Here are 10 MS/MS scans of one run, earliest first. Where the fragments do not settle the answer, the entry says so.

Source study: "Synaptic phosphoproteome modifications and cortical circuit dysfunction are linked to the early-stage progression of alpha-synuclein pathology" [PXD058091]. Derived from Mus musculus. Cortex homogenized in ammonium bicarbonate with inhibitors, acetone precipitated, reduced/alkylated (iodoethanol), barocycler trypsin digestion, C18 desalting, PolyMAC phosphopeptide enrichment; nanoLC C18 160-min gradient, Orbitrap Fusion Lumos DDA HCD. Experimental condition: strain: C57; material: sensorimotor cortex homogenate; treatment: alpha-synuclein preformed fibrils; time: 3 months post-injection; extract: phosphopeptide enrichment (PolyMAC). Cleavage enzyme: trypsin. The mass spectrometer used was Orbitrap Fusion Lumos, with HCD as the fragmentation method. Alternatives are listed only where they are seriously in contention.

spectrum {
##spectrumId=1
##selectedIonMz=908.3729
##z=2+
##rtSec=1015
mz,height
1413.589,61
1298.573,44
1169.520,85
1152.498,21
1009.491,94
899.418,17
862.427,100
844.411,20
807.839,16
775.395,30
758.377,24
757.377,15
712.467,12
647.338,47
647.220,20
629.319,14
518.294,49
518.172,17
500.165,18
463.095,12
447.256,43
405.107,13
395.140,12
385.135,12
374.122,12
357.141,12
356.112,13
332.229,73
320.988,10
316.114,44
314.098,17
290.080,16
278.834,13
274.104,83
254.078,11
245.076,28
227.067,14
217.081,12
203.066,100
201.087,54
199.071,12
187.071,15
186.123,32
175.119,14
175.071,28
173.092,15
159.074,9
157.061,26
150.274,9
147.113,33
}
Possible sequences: {"SDAEDEC(cam)FSQEADGKK": "almost certain, 99%"}
Peak assignments:
y1 147.113
internal-AE-CO 173.092
a2 175.071
internal-GK 186.123
internal-DA 187.071
internal-AE 201.087
b2 203.066
internal-ED-CO 217.081
internal-ED-H2O 227.067
internal-ED 245.076
b3 274.104
internal-EC(cam) 290.080
internal-DAE 316.114
y3 332.229
internal-EDE 374.122
b4-H2O 385.135
internal-C(cam)FS 395.140
internal-DEC(cam) 405.107
y4 447.256
b5-H2O 500.165
b5 518.172
y5 518.294
y6-H2O 629.319
b6 647.220
y6 647.338
y7-H2O 757.377
y7-NH3 758.377
y7 775.395
y8-H2O 844.411
y8 862.427
y9 1009.491
y10-NH3 1152.498
y10 1169.520
y11 1298.573
y12 1413.589

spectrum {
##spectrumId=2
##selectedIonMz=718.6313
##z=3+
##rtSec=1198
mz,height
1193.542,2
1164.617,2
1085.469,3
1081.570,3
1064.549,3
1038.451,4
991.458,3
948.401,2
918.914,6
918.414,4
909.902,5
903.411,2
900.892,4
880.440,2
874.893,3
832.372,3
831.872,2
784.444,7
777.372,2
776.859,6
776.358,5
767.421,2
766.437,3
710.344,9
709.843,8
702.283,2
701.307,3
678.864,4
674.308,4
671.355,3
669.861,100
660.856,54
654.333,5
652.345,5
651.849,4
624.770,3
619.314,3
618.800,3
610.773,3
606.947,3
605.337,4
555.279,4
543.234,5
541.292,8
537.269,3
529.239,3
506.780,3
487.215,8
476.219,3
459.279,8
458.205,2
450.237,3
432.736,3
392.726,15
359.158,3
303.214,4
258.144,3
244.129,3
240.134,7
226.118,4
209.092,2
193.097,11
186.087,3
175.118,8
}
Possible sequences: {"GYSS(ph)QDAEEQDREFEKR": "more likely than not, 80%", "GYS(ph)SQDAEEQDREFEKR": "less likely, 5%"}
Peak assignments (first sequence):
y1 175.118
a2 193.097
y2 303.214
y6 2+ 432.736
y9 2+ 618.800
y12 2+ 776.358
y12 2+ M+1 776.859
y13-NH3 2+ 831.872
y13-NH3 2+ M+1 832.372
y14-H3PO4 2+ 874.893
y15-H3PO4 2+ 918.414
y15-H3PO4 2+ M+1 918.914

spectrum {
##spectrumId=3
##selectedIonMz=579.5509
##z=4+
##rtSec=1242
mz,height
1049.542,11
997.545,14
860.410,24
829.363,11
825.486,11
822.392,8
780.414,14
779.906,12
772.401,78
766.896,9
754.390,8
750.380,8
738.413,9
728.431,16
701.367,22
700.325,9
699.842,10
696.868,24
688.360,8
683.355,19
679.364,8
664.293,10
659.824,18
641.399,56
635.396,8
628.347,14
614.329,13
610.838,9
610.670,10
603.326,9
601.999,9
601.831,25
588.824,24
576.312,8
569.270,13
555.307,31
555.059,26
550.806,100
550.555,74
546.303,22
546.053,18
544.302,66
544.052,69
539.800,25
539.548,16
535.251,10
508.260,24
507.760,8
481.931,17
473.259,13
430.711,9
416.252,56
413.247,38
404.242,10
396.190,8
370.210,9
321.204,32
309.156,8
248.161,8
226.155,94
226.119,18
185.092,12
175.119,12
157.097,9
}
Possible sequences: {"SGPKPFSAPKPQTS(ph)PSPKPATK": "more likely than not, 75%", "SGPKPFSAPKPQT(ph)SPSPKPATK": "less likely, 15%"}
Peak assignments (first sequence):
y2 248.161
y6 2+ 321.204
b4 370.210
y8-H2O 2+ 404.242
y8 2+ 413.247
y4 416.252
prec-H3PO4 4+ 555.059
prec-H3PO4 4+ M+1 555.307
b12-NH3 2+ 603.326
y12-H3PO4 2+ 610.838
b6 614.329
internal-PKPFSA 628.347
y6 641.399
y12 2+ 659.824
b7-H2O 683.355
b14-H3PO4 2+ 696.868
b7 701.367
y7 728.431
b8-H2O 754.390
b8 772.401
y8 825.486
b10 997.545

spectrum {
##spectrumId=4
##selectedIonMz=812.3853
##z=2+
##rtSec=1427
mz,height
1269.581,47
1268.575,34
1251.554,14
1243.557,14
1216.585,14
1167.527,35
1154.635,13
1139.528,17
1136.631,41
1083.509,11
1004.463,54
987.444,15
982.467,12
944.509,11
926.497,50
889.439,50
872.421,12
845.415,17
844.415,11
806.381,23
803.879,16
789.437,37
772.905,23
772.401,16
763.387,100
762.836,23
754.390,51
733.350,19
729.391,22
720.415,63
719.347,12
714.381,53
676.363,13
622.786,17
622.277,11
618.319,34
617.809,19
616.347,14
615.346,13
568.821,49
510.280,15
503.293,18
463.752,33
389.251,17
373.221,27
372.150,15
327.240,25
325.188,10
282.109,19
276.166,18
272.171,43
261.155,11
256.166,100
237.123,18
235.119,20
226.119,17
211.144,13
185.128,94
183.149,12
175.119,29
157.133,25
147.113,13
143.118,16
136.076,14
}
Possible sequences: {"SSGGTPLHS(ph)PLHTPR": "almost certain, 99%"}
Peak assignments:
y1 175.119
y2 272.171
b5-H2O 372.150
y3 373.221
y8-H3PO4 2+ 463.752
y4 510.280
y10-H3PO4 2+ 568.821
y10 2+ 617.809
y13-H3PO4 2+ 676.363
b8-H2O 719.347
y6 720.415
y7-H3PO4 789.437
prec-NH3 2+ 803.879
b9-H3PO4 806.381
y8-H3PO4 926.497
y10-H3PO4 1136.631
b12 1251.554

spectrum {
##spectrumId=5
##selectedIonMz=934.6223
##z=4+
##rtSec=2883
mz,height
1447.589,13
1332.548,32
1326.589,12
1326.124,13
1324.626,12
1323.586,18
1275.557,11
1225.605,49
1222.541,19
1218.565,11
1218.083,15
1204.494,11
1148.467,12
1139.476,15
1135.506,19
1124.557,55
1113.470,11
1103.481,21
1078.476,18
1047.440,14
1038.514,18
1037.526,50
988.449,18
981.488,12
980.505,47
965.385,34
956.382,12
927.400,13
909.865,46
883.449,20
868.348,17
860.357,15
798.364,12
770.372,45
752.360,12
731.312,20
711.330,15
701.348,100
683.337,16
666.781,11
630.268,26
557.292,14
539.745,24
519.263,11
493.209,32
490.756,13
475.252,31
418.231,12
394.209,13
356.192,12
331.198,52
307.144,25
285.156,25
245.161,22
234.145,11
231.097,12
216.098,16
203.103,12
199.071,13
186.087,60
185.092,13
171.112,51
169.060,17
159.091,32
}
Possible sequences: {"AVNVS(ph)EESEWTENSFQGGQEDGGDDKETHGEC(cam)K": "more likely than not, 70%", "AVNVSEES(ph)EWTENSFQGGQEDGGDDKETHGEC(cam)K": "less likely, 15%", "AVNVSEESEWTENS(ph)FQGGQEDGGDDKETHGEC(cam)K": "less likely, 10%", "AVNVSEESEWT(ph)ENSFQGGQEDGGDDKETHGEC(cam)K": "less likely, 5%"}
Peak assignments (first sequence):
imm(W) 159.091
b2 171.112
b3 285.156
y2 307.144
y4 493.209
y5 630.268
y12 2+ 666.781
b7-H3PO4 711.330
y6 731.312
b8-H3PO4 798.364
y7 860.357
y17 2+ 909.865
b9-H3PO4 927.400
y18-NH3 2+ 965.385
y8 988.449
y19 2+ 1047.440
y9 1103.481
y12 1332.548
y13 1447.589

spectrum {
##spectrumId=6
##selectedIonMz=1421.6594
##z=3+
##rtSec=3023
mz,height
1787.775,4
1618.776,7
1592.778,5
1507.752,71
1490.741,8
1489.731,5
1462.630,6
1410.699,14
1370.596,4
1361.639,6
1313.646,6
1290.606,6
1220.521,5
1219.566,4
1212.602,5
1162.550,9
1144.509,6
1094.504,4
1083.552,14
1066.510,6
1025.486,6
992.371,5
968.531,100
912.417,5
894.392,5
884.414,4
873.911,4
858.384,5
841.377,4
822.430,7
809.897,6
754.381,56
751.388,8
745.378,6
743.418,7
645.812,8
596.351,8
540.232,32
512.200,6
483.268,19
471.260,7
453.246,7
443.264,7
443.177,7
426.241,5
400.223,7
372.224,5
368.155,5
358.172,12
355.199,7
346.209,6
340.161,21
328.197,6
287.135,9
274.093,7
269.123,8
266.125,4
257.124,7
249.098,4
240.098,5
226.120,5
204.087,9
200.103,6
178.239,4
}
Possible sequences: {"LSAGAAPSEES(ph)PERPVEPTEEQQQQPPTEDPQFLHQAK": "more likely than not, 75%", "LSAGAAPS(ph)EESPERPVEPTEEQQQQPPTEDPQFLHQAK": "less likely, 15%"}
Peak assignments (first sequence):
internal-QA 200.103
internal-QP 226.120
internal-QQ 257.124
internal-HQ 266.125
internal-SAGA 287.135
y3-H2O 328.197
y3 346.209
a5 372.224
b5 400.223
internal-PSEE 443.177
a6 443.264
b6-H2O 453.246
b6 471.260
y4 483.268
internal-PPTED 540.232
y5 596.351
y6 743.418
y13-H2O 2+ 745.378
internal-PQFLHQ 751.388
y13 2+ 754.381
y14-NH3 2+ 809.897
b17 2+ 894.392
y8 968.531
y9 1083.552
y10 1212.602
y11 1313.646
y12 1410.699
b14 1462.630
y13-H2O 1489.731
y13-NH3 1490.741
y13 1507.752
y14-NH3 1618.776
b17 1787.775

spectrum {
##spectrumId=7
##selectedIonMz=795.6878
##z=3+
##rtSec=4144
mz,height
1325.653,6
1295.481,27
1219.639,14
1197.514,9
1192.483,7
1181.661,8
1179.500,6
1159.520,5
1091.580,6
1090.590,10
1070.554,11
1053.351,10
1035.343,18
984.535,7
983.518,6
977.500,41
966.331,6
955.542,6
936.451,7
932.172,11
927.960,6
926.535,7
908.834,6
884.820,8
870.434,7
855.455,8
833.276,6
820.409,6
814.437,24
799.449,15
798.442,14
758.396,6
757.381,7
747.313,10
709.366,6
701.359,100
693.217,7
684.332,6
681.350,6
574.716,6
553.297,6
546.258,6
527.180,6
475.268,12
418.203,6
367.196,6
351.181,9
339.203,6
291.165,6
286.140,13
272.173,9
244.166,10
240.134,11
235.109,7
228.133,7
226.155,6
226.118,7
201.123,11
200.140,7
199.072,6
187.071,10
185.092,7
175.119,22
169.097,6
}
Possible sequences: {"HS(ph)SATESADSIEIYIPEAQTR": "about even, 40%", "HSS(ph)ATESADSIEIYIPEAQTR": "less likely, 25%", "HSSAT(ph)ESADSIEIYIPEAQTR": "less likely, 15%", "HSSATES(ph)ADSIEIYIPEAQTR": "less likely, 5%"}
Peak assignments (first sequence):
y1 175.119
internal-AD 187.071
internal-SI 201.123
y6 2+ 351.181
y4 475.268
b10 2+ 527.180
b11-H2O 2+ 574.716
y6-NH3 684.332
b6 693.217
y6 701.359
y7 814.437
b8-H2O 833.276
b9 966.331
y8 977.500
b10-H2O 1035.343
b10 1053.351
y9 1090.590
b12-H3PO4 1197.514
y10 1219.639
b12 1295.481

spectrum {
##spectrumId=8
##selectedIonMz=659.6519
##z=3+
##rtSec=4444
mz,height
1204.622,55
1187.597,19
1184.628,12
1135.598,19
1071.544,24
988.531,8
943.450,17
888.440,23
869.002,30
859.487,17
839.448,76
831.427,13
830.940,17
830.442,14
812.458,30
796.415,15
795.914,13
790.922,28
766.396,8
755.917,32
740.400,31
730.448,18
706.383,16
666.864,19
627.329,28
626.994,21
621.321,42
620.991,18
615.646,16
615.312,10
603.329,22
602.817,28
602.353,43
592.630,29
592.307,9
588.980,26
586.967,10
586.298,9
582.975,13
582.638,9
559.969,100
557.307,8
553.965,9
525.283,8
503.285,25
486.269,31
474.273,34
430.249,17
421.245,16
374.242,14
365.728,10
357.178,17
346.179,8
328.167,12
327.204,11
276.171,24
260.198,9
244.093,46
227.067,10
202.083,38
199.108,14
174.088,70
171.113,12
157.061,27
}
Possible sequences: {"NSPTFKS(ph)FEEKVENLK": "almost certain, 99%"}
Peak assignments:
internal-PT-CO 171.113
a2 174.088
internal-PT 199.108
b2 202.083
internal-EN 244.093
y2 260.198
internal-FK 276.171
internal-PTF-H2O 328.167
internal-PTF 346.179
internal-ENL 357.178
y6 2+ 365.728
y3 374.242
y7-H2O 2+ 421.245
y7 2+ 430.249
internal-PTFK 474.273
y4 503.285
y14 3+ 592.630
y5 602.353
y10-H3PO4 2+ 602.817
prec-H3PO4 3+ 626.994
prec-H3PO4 3+ M+1 627.329
y11-H3PO4 2+ 666.864
y6 730.448
y12-H3PO4 2+ 740.400
y13-H3PO4 2+ 790.922
y14-H3PO4 2+ 839.448
y7 859.487
y14 2+ 888.440
y8 988.531
y9 1135.598
y10-H3PO4 1204.622

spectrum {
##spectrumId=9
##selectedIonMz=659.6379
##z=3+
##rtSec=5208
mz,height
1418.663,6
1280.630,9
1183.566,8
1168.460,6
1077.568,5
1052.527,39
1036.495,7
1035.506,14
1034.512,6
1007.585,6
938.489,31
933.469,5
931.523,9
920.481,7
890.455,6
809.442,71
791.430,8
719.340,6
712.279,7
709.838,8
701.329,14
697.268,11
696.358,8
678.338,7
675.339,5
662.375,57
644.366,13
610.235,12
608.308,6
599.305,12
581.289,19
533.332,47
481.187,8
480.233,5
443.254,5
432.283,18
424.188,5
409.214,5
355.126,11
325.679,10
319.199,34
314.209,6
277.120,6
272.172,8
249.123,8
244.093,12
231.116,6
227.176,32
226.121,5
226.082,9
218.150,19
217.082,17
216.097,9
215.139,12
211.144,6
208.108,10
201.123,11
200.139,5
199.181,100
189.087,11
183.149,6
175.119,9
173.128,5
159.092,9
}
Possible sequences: {"LISESS(ph)PMNEFETLTAK": "more likely than not, 70%", "LISES(ph)SPMNEFETLTAK": "less likely, 25%"}
Peak assignments (first sequence):
internal-SE-CO 189.087
a2 199.181
y2-H2O 200.139
y2-NH3 201.123
internal-TL 215.139
internal-NE-CO 216.097
internal-SE 217.082
y2 218.150
internal-NE-H2O 226.082
b2 227.176
internal-NE 244.093
internal-EF-CO 249.123
internal-EF 277.120
b3 314.209
y3 319.199
y4 432.283
b4 443.254
y5 533.332
b6-H3PO4 599.305
y6-H2O 644.366
y6 662.375
b7-H3PO4 696.358
y7-H2O 791.430
y7 809.442
y8-H2O 920.481
y8 938.489
y9-H2O 1034.512
y9-NH3 1035.506
y9 1052.527
b10 1168.460
y10 1183.566
y11 1280.630

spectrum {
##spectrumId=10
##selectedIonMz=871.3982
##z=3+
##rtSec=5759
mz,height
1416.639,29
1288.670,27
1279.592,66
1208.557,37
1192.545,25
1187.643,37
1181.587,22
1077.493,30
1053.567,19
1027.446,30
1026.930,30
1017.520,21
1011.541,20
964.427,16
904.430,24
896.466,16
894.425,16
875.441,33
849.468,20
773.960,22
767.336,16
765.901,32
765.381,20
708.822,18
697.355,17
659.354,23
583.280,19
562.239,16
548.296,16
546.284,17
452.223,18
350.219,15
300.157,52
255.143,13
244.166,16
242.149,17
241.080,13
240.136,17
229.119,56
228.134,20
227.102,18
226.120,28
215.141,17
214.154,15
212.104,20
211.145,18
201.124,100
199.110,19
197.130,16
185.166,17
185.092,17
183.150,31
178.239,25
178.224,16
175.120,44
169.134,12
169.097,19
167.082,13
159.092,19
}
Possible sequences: {"DIAFIMDDFQHAMSDSEAYHLR": "highly likely, 90%"}
Peak assignments:
y1 175.120
a2 201.124
b2 229.119
b3 300.157
y5 659.354
y12 2+ 708.822
y7 875.441
y17 2+ 1026.930
y9 1077.493
y20 2+ 1192.545
y10 1208.557
y11 1279.592
y12 1416.639